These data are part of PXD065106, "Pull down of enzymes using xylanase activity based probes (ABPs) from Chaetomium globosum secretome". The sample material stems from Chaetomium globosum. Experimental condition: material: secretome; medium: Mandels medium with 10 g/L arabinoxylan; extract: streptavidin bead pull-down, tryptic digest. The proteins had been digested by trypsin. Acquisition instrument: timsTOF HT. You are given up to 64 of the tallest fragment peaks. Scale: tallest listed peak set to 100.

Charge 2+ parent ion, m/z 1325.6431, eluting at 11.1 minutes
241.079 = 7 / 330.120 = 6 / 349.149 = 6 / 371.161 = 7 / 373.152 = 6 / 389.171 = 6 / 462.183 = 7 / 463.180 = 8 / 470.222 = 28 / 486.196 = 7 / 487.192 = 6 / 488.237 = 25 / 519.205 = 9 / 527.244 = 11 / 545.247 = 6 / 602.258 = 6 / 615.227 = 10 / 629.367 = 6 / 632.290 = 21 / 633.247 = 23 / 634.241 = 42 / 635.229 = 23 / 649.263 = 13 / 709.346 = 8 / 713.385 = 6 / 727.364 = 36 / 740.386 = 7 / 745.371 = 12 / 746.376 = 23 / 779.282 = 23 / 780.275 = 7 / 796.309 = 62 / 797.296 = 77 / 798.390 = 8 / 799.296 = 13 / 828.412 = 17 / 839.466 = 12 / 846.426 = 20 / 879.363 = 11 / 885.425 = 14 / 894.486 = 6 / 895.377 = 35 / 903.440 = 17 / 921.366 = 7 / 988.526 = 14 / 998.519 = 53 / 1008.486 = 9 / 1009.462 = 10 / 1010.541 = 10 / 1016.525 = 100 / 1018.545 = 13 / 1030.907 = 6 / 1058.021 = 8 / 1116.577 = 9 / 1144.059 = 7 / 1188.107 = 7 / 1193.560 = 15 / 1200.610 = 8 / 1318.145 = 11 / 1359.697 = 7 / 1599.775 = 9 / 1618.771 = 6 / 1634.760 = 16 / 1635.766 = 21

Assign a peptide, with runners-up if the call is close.
DTATVGSITGLPSGTVNALVYNGNAEE
Confidence in the match: 99%

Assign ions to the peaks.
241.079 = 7 [none] / 330.120 = 6 [none] / 349.149 = 6 [none] / 371.161 = 7 [b4-H2O] / 373.152 = 6 [none] / 389.171 = 6 [b4] / 462.183 = 7 [y4] / 463.180 = 8 [none] / 470.222 = 28 [b5-H2O] / 486.196 = 7 [none] / 487.192 = 6 [none] / 488.237 = 25 [b5] / 519.205 = 9 [y5] / 527.244 = 11 [b6-H2O] / 545.247 = 6 [none] / 602.258 = 6 [none] / 615.227 = 10 [none] / 629.367 = 6 [none] / 632.290 = 21 [b7] / 633.247 = 23 [y6] / 634.241 = 42 [none] / 635.229 = 23 [none] / 649.263 = 13 [none] / 709.346 = 8 [none] / 713.385 = 6 [none] / 727.364 = 36 [b8-H2O] / 740.386 = 7 [none] / 745.371 = 12 [b8] / 746.376 = 23 [none] / 779.282 = 23 [y7-NH3] / 780.275 = 7 [none] / 796.309 = 62 [y7] / 797.296 = 77 [none] / 798.390 = 8 [none] / 799.296 = 13 [none] / 828.412 = 17 [b9-H2O] / 839.466 = 12 [none] / 846.426 = 20 [b9] / 879.363 = 11 [none] / 885.425 = 14 [b10-H2O] / 894.486 = 6 [none] / 895.377 = 35 [y8] / 903.440 = 17 [b10] / 921.366 = 7 [none] / 988.526 = 14 [a11] / 998.519 = 53 [b11-H2O] / 1008.486 = 9 [none] / 1009.462 = 10 [none] / 1010.541 = 10 [none] / 1016.525 = 100 [b11] / 1018.545 = 13 [none] / 1030.907 = 6 [none] / 1058.021 = 8 [none] / 1116.577 = 9 [none] / 1144.059 = 7 [none] / 1188.107 = 7 [none] / 1193.560 = 15 [y11] / 1200.610 = 8 [b13] / 1318.145 = 11 [none] / 1359.697 = 7 [none] / 1599.775 = 9 [none] / 1618.771 = 6 [none] / 1634.760 = 16 [y16] / 1635.766 = 21 [y16 M+1]

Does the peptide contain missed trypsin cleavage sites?
None present.